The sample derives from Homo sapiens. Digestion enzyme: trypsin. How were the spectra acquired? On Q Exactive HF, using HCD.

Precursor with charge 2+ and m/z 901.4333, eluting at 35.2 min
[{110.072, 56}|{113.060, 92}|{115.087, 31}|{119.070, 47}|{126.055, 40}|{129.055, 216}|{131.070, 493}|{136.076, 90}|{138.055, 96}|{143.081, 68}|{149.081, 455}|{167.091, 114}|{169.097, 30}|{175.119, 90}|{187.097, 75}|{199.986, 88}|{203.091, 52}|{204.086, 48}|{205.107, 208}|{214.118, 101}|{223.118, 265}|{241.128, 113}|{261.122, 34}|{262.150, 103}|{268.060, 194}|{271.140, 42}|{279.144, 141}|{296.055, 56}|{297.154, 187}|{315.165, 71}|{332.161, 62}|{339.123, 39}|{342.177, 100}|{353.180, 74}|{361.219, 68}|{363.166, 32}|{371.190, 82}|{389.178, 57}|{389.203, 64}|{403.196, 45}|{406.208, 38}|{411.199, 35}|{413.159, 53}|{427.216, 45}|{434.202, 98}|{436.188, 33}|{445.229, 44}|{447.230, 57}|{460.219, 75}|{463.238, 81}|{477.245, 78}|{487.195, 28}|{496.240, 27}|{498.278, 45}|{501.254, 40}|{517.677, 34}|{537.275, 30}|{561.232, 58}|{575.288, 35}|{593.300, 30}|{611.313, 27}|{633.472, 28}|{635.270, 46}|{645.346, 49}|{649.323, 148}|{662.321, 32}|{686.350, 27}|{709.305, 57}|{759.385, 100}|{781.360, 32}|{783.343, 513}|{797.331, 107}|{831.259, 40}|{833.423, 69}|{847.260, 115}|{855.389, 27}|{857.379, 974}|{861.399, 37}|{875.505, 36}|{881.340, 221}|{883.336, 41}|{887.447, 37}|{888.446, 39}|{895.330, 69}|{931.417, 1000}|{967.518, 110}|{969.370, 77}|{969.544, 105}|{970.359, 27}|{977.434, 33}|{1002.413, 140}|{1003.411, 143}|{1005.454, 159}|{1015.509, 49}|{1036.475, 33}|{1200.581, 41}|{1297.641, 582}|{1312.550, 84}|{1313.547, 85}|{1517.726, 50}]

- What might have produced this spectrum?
  AAAAGYPGQQQNFHSVR (high)

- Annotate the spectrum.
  [(110.07, "immonium H"), (115.09, "a2"), (136.08, "immonium Y"), (143.08, "b2"), (175.12, "y1"), (214.12, "b3"), (342.18, "b5"), (361.22, "y3"), (498.28, "y4"), (645.35, "y5"), (649.32, "y11 2+"), (759.39, "y6"), (887.45, "y7"), (888.45, "y7 isotope"), (1015.51, "y8"), (1200.58, "y10"), (1297.64, "y11"), (1517.73, "y13")]